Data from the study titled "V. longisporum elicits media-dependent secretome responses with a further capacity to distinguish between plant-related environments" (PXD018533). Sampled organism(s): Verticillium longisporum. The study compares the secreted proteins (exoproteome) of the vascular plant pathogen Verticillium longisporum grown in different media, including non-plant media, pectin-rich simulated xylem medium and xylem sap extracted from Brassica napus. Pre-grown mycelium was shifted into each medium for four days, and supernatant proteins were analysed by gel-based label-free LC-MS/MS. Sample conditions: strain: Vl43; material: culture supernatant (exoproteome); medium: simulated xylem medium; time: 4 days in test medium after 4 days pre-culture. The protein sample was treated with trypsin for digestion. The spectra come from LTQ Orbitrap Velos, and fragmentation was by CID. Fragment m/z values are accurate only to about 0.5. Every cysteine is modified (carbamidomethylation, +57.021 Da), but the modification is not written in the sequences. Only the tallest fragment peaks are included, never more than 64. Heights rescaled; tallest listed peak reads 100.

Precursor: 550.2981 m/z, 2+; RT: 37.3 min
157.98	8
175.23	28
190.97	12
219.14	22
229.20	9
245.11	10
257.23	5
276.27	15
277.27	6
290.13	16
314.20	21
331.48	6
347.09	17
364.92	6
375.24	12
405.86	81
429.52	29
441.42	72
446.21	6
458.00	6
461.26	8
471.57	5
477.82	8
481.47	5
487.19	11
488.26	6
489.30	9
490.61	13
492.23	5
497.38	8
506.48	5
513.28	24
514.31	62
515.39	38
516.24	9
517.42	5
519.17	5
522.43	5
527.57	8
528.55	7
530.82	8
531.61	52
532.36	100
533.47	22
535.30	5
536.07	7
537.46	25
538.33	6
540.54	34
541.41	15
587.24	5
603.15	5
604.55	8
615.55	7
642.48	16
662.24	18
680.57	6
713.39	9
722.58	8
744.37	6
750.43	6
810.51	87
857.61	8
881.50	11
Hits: unknown
Precursor neutral mass: 1098.582 Da